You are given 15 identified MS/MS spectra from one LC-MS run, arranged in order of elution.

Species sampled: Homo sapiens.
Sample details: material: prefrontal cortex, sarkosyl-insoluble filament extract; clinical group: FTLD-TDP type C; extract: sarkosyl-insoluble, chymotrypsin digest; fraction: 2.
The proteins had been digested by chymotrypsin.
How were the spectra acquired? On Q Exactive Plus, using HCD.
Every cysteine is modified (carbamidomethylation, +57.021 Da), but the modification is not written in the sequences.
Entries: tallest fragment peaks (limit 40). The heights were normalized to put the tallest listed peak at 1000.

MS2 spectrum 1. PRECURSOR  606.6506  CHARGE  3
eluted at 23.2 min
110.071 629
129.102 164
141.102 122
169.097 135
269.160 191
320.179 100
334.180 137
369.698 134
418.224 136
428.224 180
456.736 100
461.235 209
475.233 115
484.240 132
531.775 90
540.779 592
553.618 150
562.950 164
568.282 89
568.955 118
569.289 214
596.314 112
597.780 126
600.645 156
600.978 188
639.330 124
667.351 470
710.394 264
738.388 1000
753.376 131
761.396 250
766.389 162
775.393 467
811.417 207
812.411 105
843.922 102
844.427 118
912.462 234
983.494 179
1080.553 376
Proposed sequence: VGRDPAAAPATGNRNTHL (very high)
Bond coverage: 10 of 17
Protein: 2-oxoglutarate dehydrogenase-like, mitochondrial (OGDHL, Q9ULD0)
Identified fragments: imm. H 110.071, a2 129.102, internal PA-CO 141.102, internal PA 169.097, y2 269.160, b7++ 334.180, b8++ 369.698, b9++ 418.224, b4 428.224, y8++ 456.736, y10-H2O++ 531.775, y10++ 540.779, b6 596.314, precursor-H2O+++ 600.645, precursor-NH3+++ 600.978, b7 667.351, a8 710.394, b8 738.388, y15++ 753.376, b16-H2O++ 766.389, b16++ 775.393, y7 811.417, b17++ 843.922, b17++ 13C 844.427, y8 912.462, y9 983.494, y10 1080.553

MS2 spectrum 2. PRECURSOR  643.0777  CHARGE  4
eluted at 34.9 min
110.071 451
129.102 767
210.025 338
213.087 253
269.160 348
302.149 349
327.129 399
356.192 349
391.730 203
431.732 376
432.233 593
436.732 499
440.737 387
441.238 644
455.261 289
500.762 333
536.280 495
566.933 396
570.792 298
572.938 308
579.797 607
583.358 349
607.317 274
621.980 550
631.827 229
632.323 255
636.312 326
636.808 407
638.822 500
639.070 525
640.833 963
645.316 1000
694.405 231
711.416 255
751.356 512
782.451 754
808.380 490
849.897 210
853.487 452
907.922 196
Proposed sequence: KKERNTDQASMPDNTAAQKVSHL (very high)
Bond coverage: 15 of 22
Protein: Myosin-9 (MYH9, P35579)
Identified fragments: imm. H 110.071, b2++ 129.102, internal PD 213.087, y2 269.160, internal PDN 327.129, y3 356.192, y7++ 391.730, b7++ 436.732, y4 455.261, b8++ 500.762, b9++ 536.280, b10-H2O++ 570.792, b15+++ 572.938, b10++ 579.797, y5 583.358, y12-H2O++ 631.827, y12-NH3++ 632.323, b11-H2O++ 636.312, b11-NH3++ 636.808, precursor-NH3++++ 638.822, precursor-NH3++++ 13C 639.070, y12++ 640.833, b11++ 645.316, y6 711.416, b13++ 751.356, y7 782.451, b14++ 808.380, b15-H2O++ 849.897, y8 853.487

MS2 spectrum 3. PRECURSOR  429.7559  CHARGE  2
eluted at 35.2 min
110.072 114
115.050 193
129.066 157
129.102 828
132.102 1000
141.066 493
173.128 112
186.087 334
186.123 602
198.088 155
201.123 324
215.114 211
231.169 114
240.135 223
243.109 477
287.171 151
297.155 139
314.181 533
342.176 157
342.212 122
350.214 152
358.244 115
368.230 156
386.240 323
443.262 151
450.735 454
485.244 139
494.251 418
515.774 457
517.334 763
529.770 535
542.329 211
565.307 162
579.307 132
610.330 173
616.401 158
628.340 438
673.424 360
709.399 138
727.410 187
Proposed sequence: GGAGVGKTVL (very high)
Bond coverage: 6 of 9
Protein: ATP synthase F(1) complex subunit beta, mitochondrial (ATP5F1B, P06576)
Identified fragments: b2 115.050, y1 132.102, b3 186.087, a4 215.114, y2 231.169, b4 243.109, internal GKT 287.171, a5 314.181, b5 342.176, internal GVGK 342.212, internal VGKT 386.240, y5 517.334, b8-H2O 610.330, y6 616.401, b8 628.340, y7 673.424, b9-H2O 709.399, b9 727.410

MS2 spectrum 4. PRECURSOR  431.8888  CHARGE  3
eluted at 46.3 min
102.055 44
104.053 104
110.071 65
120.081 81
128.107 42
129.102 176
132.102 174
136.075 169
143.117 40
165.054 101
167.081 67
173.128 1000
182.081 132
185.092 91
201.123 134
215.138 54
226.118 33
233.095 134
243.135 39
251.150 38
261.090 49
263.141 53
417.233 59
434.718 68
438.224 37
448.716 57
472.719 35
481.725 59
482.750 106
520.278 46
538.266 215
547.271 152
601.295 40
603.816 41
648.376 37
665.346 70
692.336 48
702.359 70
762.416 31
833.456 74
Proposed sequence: SLEMANKKEML (very high)
Bond coverage: 9 of 10
Protein: Small ribosomal subunit protein uS15m (MRPS15, P82914)
Identified fragments: imm. E 102.055, imm. M 104.053, y1 132.102, a2 173.128, b2 201.123, internal LE-CO 215.138, internal EM-CO 233.095, internal LE 243.135, internal EM 261.090, y2 263.141, y7++ 417.233, y8++ 482.750, y4 520.278, y9-H2O++ 538.266, y9++ 547.271, y10++ 603.816, y5 648.376, y6 762.416, y7 833.456

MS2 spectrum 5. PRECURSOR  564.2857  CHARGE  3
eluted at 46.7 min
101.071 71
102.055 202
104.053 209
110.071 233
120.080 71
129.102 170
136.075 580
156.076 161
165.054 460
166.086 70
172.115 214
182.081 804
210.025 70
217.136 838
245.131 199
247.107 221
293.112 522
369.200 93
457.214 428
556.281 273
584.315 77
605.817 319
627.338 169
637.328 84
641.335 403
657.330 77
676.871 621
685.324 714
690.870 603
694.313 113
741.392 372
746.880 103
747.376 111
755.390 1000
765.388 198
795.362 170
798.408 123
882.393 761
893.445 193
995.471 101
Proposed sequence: RNADVELQQRAVEY (very high)
Bond coverage: 10 of 13
Identified fragments: imm. Q 101.071, imm. E 102.055, imm. Y 136.075, y1 182.081, y2-H2O 293.112, b4 457.214, b5 556.281, b10++ 605.817, y5 637.328, b11++ 641.335, a6 657.330, b6 685.324, b12++ 690.870, b13-NH3++ 746.880, y6-H2O 747.376, b13++ 755.390, y6 765.388, b7 798.408, y7 893.445

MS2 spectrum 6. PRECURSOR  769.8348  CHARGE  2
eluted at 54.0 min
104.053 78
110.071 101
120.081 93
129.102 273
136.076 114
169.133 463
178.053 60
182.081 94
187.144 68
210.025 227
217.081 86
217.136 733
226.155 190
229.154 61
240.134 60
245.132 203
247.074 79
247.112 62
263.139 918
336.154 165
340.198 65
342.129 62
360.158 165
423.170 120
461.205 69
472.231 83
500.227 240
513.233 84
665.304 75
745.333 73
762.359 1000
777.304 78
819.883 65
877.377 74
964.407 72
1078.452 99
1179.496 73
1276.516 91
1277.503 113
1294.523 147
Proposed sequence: IMDTNSDPKNCPF (very high)
Bond coverage: 9 of 12
Protein: Prolyl endopeptidase-like (PREPL, Q4J6C6)
Identified fragments: imm. M 104.053, imm. F 120.081, internal DT 217.081, a2 217.136, internal PK 226.155, b2 245.132, internal MD 247.074, y2 263.139, internal PKN 340.198, b3 360.158, y3 423.170, b4 461.205, internal PKNC 500.227, y5 665.304, y6-NH3 745.333, y6 762.359, b7 777.304, y7 877.377, y8 964.407, y9 1078.452, y10 1179.496, b11 1276.516, y11-NH3 1277.503, y11 1294.523

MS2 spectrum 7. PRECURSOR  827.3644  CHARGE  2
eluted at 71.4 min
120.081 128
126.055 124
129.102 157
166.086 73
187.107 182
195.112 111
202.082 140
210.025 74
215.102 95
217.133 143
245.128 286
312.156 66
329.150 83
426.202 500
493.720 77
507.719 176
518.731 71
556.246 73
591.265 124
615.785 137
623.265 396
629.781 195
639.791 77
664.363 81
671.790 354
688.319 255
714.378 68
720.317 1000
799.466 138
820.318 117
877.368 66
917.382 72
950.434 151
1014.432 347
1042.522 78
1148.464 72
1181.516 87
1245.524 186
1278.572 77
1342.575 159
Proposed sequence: DVPPPPM[Oxidation]EPDHPFY (high)
Bond coverage: 6 of 13
Identified fragments: imm. F 120.081, a2 187.107, internal PP 195.112, b2 215.102, internal PF-CO 217.133, internal PF 245.128, b3 312.156, y2 329.150, y3 426.202, y10-CH4SO++ 591.265, y10++ 623.265, y11-CH4SO++ 639.791, y11++ 671.790, y12-CH4SO++ 688.319, y12++ 720.317, y9 1148.464, y10 1245.524, y11-CH4SO 1278.572, y11 1342.575

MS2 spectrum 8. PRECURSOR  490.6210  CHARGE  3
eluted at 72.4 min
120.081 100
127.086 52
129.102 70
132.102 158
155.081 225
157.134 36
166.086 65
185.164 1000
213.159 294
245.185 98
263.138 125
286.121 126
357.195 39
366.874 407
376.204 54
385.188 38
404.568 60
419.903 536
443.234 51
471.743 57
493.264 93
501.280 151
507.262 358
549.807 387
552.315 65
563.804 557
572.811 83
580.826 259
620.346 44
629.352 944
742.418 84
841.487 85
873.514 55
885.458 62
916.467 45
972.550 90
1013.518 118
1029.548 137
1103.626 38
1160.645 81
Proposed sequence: VLPGMVERSKGAIL (high)
Bond coverage: 6 of 13
Protein: Very-long-chain 3-oxoacyl-CoA reductase (HSD17B12, Q53GQ0)
Identified fragments: internal PG-CO 127.086, y1 132.102, internal PG 155.081, a2 185.164, b2 213.159, y2 245.185, internal PGM 286.121, internal PGMV 385.188, y12+++ 419.903, internal ERSK 501.280, y10++ 552.315, y11++ 580.826, y12-H2O++ 620.346, y12++ 629.352, y8 873.514, y10 1103.626, y11 1160.645

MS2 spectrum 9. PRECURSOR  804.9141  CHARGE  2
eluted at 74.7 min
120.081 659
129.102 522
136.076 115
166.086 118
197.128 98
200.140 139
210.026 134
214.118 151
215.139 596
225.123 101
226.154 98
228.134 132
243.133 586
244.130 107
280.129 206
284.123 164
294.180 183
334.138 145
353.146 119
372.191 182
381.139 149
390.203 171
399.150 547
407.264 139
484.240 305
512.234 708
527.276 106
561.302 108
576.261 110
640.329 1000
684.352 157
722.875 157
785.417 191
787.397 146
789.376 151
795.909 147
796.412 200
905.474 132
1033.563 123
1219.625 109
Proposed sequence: ELFADKVPKTAENF (high)
Bond coverage: 6 of 13
Protein: Peptidyl-prolyl cis-trans isomerase A (PPIA, P62937)
Identified fragments: imm. F 120.081, y1 166.086, internal VP 197.128, a2 215.139, b2-H2O 225.123, internal PK 226.154, b2 243.133, internal DK 244.130, y2 280.129, internal FAD 334.138, b3-H2O 372.191, b3 390.203, b5 576.261, b7-H2O 785.417, y7-NH3 789.376, precursor-H2O++ 795.909, precursor-NH3++ 796.412, y8 905.474, y9 1033.563, y11 1219.625

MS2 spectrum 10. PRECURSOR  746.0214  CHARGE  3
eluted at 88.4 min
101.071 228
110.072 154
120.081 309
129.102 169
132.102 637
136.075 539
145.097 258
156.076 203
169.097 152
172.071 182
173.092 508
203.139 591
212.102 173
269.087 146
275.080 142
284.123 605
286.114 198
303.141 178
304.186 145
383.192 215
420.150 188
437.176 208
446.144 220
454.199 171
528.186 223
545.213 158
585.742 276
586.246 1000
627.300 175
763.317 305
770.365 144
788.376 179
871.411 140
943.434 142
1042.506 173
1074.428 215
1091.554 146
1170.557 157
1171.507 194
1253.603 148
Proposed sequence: GNNCVFAPADVTSEKDVQTAL (high)
Bond coverage: 9 of 20
Protein: 3-hydroxyacyl-CoA dehydrogenase type-2 (HSD17B10, Q99714)
Identified fragments: imm. Q 101.071, imm. F 120.081, y1 132.102, b2 172.071, y2 203.139, b3-NH3 269.087, internal PAD 284.123, b3 286.114, y3 304.186, internal PADV 383.192, b4 446.144, b5-NH3 528.186, b5 545.213, b7 763.317, y10 1091.554

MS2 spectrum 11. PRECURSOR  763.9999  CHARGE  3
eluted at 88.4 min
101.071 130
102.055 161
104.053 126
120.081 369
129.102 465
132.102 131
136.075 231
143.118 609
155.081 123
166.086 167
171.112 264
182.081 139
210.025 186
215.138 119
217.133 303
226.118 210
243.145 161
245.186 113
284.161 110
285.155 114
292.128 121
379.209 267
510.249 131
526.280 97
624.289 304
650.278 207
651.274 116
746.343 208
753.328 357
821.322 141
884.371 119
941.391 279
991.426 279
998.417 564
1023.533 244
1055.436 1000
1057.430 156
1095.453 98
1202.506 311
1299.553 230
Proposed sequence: GINKMGGM[Oxidation]EGPFGGGMENMGRF (high); GINKM[Oxidation]GGMEGPFGGGMENMGRF (very low)
The doubt is over which residue is modified.
Bond coverage: 13 of 21
Protein: Heterogeneous nuclear ribonucleoprotein M (HNRNPM, P52272)
Identified fragments (first sequence): imm. E 102.055, imm. M 104.053, imm. F 120.081, a2 143.118, internal GP 155.081, y1 166.086, b2 171.112, internal NK 243.145, b3 285.155, y3 379.209, y4 510.249, b5-H2O 526.280, y5 624.289, y12++ 650.278, y6 753.328, y7 884.371, y8 941.391, b10 991.426, y9 998.417, y10 1055.436, y11 1202.506, y12 1299.553

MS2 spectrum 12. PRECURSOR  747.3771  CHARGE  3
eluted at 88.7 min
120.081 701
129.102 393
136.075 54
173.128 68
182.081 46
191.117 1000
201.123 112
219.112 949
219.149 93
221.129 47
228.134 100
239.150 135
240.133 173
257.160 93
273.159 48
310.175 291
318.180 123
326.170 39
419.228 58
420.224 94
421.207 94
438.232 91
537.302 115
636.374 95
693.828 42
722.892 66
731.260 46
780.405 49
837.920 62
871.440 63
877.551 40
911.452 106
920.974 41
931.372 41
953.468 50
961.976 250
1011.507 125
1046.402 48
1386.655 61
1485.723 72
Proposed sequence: AFVTFDDHDTVDKIVVQKY (very high)
Bond coverage: 12 of 18
Protein: Heterogeneous nuclear ribonucleoprotein A3 (HNRNPA3, P51991)
Identified fragments: imm. F 120.081, imm. Y 136.075, internal VT-CO 173.128, y1 182.081, a2 191.117, internal VT 201.123, b2 219.112, internal VQ 228.134, internal QK 257.160, y2 310.175, b3 318.180, b4 419.228, y3-H2O 420.224, y3-NH3 421.207, y3 438.232, y4 537.302, y5 636.374, y12++ 722.892, y13++ 780.405, y14++ 837.920, y7 877.551, y15++ 911.452, y16-NH3++ 953.468, y16++ 961.976, y17++ 1011.507

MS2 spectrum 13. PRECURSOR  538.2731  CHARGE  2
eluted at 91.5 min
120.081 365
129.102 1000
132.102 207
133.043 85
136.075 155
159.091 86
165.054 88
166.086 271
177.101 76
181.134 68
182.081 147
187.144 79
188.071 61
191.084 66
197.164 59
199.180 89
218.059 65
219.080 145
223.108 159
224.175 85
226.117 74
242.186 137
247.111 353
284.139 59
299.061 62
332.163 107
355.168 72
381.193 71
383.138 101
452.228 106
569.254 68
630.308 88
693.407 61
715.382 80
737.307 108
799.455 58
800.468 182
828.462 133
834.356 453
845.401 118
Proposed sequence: KLPPWACGF (very high)
Bond coverage: 5 of 8
Protein: Prolyl endopeptidase-like (PREPL, Q4J6C6)
Identified fragments: imm. F 120.081, imm. C(cam) 133.043, imm. W 159.091, y1 166.086, y2 223.108, b2-H2O 224.175, b2 242.186, internal PPW 381.193, y3 383.138, internal PPWA 452.228, b6 693.407, y6 737.307, y7 834.356

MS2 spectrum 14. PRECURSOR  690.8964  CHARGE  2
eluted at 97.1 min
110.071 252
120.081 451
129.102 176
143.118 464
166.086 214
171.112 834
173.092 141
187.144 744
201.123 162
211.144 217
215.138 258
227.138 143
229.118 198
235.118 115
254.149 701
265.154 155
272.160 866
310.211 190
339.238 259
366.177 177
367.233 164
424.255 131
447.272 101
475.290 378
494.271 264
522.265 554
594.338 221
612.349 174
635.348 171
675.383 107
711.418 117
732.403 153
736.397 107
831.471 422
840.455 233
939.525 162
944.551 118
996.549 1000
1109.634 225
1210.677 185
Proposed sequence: VATLGVEVHPLVF (very high)
Bond coverage: 10 of 12
Protein: GTP-binding nuclear protein Ran (RAN, P62826)
Identified fragments: imm. H 110.071, imm. F 120.081, a2 143.118, y1 166.086, b2 171.112, internal AT 173.092, internal TL-CO 187.144, internal VE-CO 201.123, internal PL 211.144, internal TL 215.138, internal VE 229.118, internal HP 235.118, b3-H2O 254.149, y2 265.154, b3 272.160, internal PLV 310.211, internal EVH 366.177, b4-H2O 367.233, b5-H2O 424.255, internal VHPL 447.272, y4 475.290, y5 612.349, y6 711.418, y7 840.455, y8 939.525, y9 996.549, y10 1109.634, y11 1210.677

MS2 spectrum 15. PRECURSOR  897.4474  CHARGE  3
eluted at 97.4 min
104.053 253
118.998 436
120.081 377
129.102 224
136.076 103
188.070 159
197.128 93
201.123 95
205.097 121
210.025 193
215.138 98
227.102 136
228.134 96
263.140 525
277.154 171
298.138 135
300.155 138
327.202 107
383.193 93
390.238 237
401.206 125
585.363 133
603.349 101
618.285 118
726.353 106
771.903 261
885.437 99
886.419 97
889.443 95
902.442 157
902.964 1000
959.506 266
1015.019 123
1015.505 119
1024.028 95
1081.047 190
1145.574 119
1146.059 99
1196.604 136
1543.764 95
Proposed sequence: ADLTEDQLPSCESLKDTIARALPF (high)
Bond coverage: 6 of 23
Protein: Phosphoglycerate mutase 1 (PGAM1, P18669)
Identified fragments: imm. F 120.081, internal LT-H2O 197.128, internal SL 201.123, internal LT 215.138, y2 263.140, b3 300.155, b4-H2O 383.193, b4 401.206, b8 886.419, y16++ 902.964, y17++ 959.506, y18-NH3++ 1015.019, y19++ 1081.047, y20++ 1145.574